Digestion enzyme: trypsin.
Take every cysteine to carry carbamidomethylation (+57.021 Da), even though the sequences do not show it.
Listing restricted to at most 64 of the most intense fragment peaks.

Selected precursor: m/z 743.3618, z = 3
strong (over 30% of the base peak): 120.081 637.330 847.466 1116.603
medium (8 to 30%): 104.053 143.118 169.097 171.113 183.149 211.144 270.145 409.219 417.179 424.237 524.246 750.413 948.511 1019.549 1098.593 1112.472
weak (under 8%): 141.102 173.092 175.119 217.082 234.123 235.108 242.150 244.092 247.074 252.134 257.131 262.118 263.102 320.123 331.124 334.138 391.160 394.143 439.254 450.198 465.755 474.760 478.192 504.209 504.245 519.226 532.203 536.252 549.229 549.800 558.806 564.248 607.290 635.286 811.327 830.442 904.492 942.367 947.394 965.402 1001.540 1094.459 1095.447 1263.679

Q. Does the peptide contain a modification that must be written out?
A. No reportable modification.

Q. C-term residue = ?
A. R, arginine.

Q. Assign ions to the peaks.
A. {"imm(M)": 104.053, "imm(F)": 120.081, "a2+": 143.118, "b2+": 171.113, "y1+": 175.119, "int. PL-CO": 183.149, "int. PL": 211.144, "int. NF-CO": 234.123, "int. YA": 235.108, "int. EN": 244.092, "int. MD": 247.074, "int. NF": 262.118, "int. DF": 263.102, "int. DFA": 334.138, "int. ENF": 391.160, "int. MDF": 394.143, "y3+": 409.219, "b4+": 417.179, "y7++": 424.237, "int. PLLD": 439.254, "y8-H2O++": 465.755, "y8++": 474.760, "y4+": 524.246, "a5+": 536.252, "b5+": 564.248, "a6+": 607.290, "b6+": 635.286, "y5+": 637.330, "y6+": 750.413, "y7-NH3+": 830.442, "y7+": 847.466, "y8+": 948.511}

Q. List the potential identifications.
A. {"GLMDFAAENFPSTPLLDYAR": 0.99}

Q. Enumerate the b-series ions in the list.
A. b2, b4, b5 and b6.

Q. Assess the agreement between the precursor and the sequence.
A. The calculated m/z comes out at 743.3613, for an error of +0.7 ppm.